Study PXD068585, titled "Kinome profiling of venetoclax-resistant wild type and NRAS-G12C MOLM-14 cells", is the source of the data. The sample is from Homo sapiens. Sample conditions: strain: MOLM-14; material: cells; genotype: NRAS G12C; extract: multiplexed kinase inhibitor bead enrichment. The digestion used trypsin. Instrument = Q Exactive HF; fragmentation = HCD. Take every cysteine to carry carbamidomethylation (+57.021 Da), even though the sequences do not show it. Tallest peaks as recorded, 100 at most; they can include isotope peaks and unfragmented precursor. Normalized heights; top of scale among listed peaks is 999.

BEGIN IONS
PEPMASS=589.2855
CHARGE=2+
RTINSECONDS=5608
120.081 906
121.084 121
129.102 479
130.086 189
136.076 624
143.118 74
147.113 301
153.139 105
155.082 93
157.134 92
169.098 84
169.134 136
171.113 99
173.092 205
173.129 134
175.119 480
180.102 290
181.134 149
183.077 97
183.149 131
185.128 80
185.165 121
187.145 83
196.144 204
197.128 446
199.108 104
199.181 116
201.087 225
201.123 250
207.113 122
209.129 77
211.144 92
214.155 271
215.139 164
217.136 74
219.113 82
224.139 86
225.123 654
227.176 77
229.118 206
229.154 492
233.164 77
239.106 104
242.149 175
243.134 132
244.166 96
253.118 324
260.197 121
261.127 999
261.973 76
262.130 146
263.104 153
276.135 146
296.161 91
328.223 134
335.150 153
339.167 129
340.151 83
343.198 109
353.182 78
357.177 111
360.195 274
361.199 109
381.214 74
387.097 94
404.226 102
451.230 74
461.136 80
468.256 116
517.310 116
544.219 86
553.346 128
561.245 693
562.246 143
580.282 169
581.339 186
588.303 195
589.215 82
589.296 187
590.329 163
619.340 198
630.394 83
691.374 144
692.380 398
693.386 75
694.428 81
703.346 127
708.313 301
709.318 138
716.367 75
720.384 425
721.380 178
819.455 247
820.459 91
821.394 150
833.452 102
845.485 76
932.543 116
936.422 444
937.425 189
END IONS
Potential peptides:
1) QLDLFPECR, near certain
Modified residues: only the fixed ones | Calculated mass: 1176.5597 Da | Mass error: -2.8 ppm | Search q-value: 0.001 | Protein: EKC/KEOPS complex subunit TPRKB (TPRKB, Q9Y3C4) | Protein positions: 6-14 | Species: Homo sapiens | Neutral mass: 1176.556 Da | Cleavage: one end was not made by the enzyme | Order not fixed by the main ion series: Q1-L2, P6-E7
Annotation: immonium F (120.081), immonium F+i (121.084), y1 (175.119), a2 (214.155), b2-18 (224.139), b2-17 (225.123), b2 (242.149), y2 (335.150), b3-18 (339.167), b3-17 (340.151), b3 (357.177), y4-17 (544.219), y4 (561.245), y4+i (562.246), p-18^2 (580.282), y5 (708.313), y5+i (709.318), y6 (821.394), y7 (936.422), y7+i (937.425)